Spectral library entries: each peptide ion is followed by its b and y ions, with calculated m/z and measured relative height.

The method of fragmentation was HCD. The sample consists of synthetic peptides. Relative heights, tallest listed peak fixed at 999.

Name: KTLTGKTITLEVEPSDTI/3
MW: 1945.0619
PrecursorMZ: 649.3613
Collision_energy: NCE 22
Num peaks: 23
132.102 440 y1
230.150 10 b2
233.150 440 y2
343.234 10 b3
348.177 40 y3
422.269 10 b8++
444.282 20 b4
472.792 20 b9++
529.334 40 b10++
532.261 230 y5
593.856 90 b11++
629.398 40 b6
661.304 30 y6
707.911 899 b13++
756.438 40 b14++
799.954 180 b15++
843.530 20 b8
857.467 999 b16++
907.991 699 b17++
1057.662 20 b10
1186.704 10 b11
1285.773 20 b12
1414.815 60 b13

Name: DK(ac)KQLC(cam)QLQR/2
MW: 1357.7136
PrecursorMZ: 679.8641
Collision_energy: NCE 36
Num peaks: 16
175.119 200 y1
286.140 270 b2
303.178 110 y2
414.235 30 b3
416.262 110 y3
528.779 40 b8++
537.298 170 y8++
542.293 150 b4
544.320 120 y4
622.351 110 y9++
655.377 30 b5
704.351 460 y5
817.435 779 y6
945.493 999 y7
1056.551 70 b8
1073.588 440 y8

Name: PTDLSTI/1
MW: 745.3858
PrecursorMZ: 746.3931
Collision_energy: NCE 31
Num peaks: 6
199.108 90 b2
233.150 50 y2
314.135 999 b3
427.219 380 b4
514.251 210 b5
615.298 80 b6

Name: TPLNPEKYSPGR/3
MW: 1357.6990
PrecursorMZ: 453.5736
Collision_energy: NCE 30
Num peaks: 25
165.100 70 y3++
175.119 100 y1
199.108 200 b2
232.140 40 y2
290.148 20 y5++
312.192 50 b3
329.193 619 y3
354.195 130 y6++
416.225 739 y4
418.717 40 y7++
426.235 190 b4
467.243 909 y8++
515.764 180 b9++
523.287 50 b5
524.265 599 y9++
579.289 999 y5
580.807 390 y10++
629.333 549 y11++
652.330 70 b6
707.383 360 y6
780.425 10 b7
836.426 100 y7
933.479 460 y8
1030.520 10 b9
1047.522 60 y9

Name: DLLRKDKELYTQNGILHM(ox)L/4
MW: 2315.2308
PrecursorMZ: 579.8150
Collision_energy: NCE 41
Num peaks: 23
132.102 420 y1
229.118 440 b2
279.137 649 y2
416.196 999 y3
435.264 170 b7++
459.258 90 b11+++
498.303 130 b4
499.785 200 b8++
529.280 849 y4
556.327 490 b9++
626.398 90 b5
637.859 529 b10++
642.364 180 y5
688.383 370 b11++
699.386 290 y6
734.409 70 y18+++
741.425 300 b6
752.412 190 b12++
813.429 150 y7
837.944 90 b14++
869.520 160 b7
998.563 140 b8
1111.647 110 b9

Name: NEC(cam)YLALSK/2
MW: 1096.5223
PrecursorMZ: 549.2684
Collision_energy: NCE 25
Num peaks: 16
147.113 50 y1
234.145 210 y2
244.093 420 b2
347.229 140 y3
404.123 140 b3
418.266 240 y4
427.726 80 y7++
492.247 60 y8++
531.350 210 y5
567.187 30 b4
680.271 30 b5
694.413 400 y6
751.308 30 b6
854.444 999 y7
864.392 20 b7
983.487 50 y8

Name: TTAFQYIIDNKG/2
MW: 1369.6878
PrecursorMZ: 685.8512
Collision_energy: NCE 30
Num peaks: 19
203.103 926 b2
204.134 309 y2
274.140 636 b3
318.177 690 y3
421.208 200 b4
433.204 963 y4
475.751 36 y8++
546.288 999 y5
549.267 127 b5
648.335 91 b11++
659.372 563 y6
712.330 145 b6
822.436 854 y7
825.414 73 b7
938.498 36 b8
950.494 381 y8
1097.563 418 y9
1168.600 472 y10
1269.647 18 y11

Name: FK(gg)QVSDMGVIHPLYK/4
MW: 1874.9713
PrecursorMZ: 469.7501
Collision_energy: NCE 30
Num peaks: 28
147.113 230 y1
259.640 40 b3++
260.660 70 y4++
309.174 20 b4++
310.176 250 y2
329.190 80 y5++
352.690 100 b5++
385.732 230 y6++
390.214 200 b2
410.203 30 b6++
423.260 80 y3
435.266 90 y7++
463.777 749 y8++
518.272 619 b3
520.313 999 y4
529.297 390 y9++
586.810 190 y10++
617.341 250 b4
630.326 230 y11++
657.372 440 y5
679.860 30 y12++
704.373 40 b5
770.456 559 y6
819.400 120 b6
869.524 80 y7
926.546 420 y8
950.440 30 b7
1057.586 50 y9

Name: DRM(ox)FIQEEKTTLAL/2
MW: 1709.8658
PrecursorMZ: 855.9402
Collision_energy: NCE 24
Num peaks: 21
203.139 90 y2
272.135 60 b2
316.223 70 y3
419.171 60 b3
518.318 80 y5
566.239 70 b4
573.324 60 y10++
597.285 60 b9++
646.413 90 y6
647.808 360 b10++
679.323 639 b5
698.332 430 b11++
754.874 919 b12++
775.456 100 y7
790.393 999 b13++
798.427 529 y13++
807.382 509 b6
936.424 370 b7
1032.557 60 y9
1065.467 470 b8
1193.562 180 b9

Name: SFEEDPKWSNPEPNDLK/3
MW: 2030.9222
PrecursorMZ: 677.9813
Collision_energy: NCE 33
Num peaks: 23
147.113 130 y1
235.108 450 b2
260.197 320 y2
293.663 10 y5++
364.150 100 b3
375.224 50 y3
406.711 170 y7++
489.267 40 y4
493.193 10 b4
586.320 999 y5
608.220 40 b5
664.336 50 y11++
712.862 509 y12++
715.362 80 y6
812.415 679 y7
834.897 50 y14++
899.418 130 y15++
926.458 120 y8
1013.490 220 y9
1019.447 20 b8
1106.479 40 b9
1199.569 200 y10
1220.522 60 b10

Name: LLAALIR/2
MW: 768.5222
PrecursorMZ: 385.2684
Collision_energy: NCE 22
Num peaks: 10
175.119 10 y1
227.175 260 b2
288.203 20 y2
298.213 40 b3
328.726 30 y6++
369.250 10 b4
401.287 50 y3
472.324 120 y4
543.361 999 y5
656.445 120 y6

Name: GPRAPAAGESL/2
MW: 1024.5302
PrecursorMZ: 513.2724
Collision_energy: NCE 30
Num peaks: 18
132.102 260 y1
219.134 979 y2
275.658 20 b6++
311.183 90 b3
339.688 120 b8++
348.177 20 y3
382.220 70 b4
404.209 330 b9++
405.198 10 y4
447.725 210 b10++
476.235 20 y5
479.272 20 b5
550.310 270 b6
621.347 519 b7
644.325 20 y7
678.368 450 b8
807.411 999 b9
894.443 150 b10

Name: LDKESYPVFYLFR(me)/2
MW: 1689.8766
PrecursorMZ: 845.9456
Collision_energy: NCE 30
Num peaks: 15
189.135 50 y1
357.213 40 b3
449.287 10 y3
486.256 140 b4
573.288 70 b5
612.350 20 y4
731.890 150 y11++
736.351 110 b6
759.419 70 y5
789.404 50 y12++
858.487 50 y6
955.540 999 y7
1118.603 200 y8
1205.635 390 y9
1334.678 230 y10

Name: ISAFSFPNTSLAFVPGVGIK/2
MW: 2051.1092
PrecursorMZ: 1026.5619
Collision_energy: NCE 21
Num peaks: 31
147.113 20 y1
272.160 40 b3
317.218 120 y3
419.229 60 b4
473.308 20 y5
506.261 70 b5
570.361 999 y6
653.329 310 b6
669.429 170 y7
700.401 150 y14++
773.935 140 y15++
816.498 100 y8
864.425 20 b8
887.535 120 y9
890.985 60 y17++
926.504 40 y18++
965.473 30 b9
970.020 10 y19++
1000.619 60 y10
1052.505 20 b10
1087.651 80 y11
1165.589 30 b11
1188.699 30 y12
1236.626 30 b12
1302.742 30 y13
1383.694 40 b13
1399.794 829 y14
1482.763 120 b14
1546.863 80 y15
1633.895 70 y16
1735.905 20 b17